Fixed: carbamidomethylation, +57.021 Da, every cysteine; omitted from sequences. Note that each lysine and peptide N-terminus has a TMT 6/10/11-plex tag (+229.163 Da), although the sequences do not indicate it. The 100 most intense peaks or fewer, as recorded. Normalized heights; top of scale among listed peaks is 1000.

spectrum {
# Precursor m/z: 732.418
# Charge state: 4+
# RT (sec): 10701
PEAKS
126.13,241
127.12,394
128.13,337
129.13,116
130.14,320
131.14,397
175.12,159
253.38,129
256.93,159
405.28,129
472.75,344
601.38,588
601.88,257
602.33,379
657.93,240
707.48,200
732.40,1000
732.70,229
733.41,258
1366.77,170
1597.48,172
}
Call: KVIEASDIVLEVLDARDPLGCR [0.90]
Modified residues: only the fixed ones | Elemental formula: C122[13C]8H222N32[15N]2O39S | Calculated mass: 2925.6363 Da | Intensity explained: 27% | Bonds covered: 6 of 21 | Protein's organism: Mus musculus | Neutral mass: 2925.643 Da | Order not fixed by the main ion series: K1-D7, L10-D14, A15-P18, L19-C21
Peaks accounted for:
| m/z | ion |
|---|---|
| 175.12 | y1 |
| 253.38 | y4^2+ |
| 472.75 | y8^2+ |
| 601.38 | b7^2+ |
| 657.93 | b8^2+ |
| 707.48 | b9^2+ |

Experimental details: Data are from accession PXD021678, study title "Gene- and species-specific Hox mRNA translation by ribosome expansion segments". Derived from Mus musculus. Proteins were digested with trypsin. Instrument: LTQ Orbitrap Elite; fragmentation: HCD. MS2 resolution: low (0.5 m/z tolerance).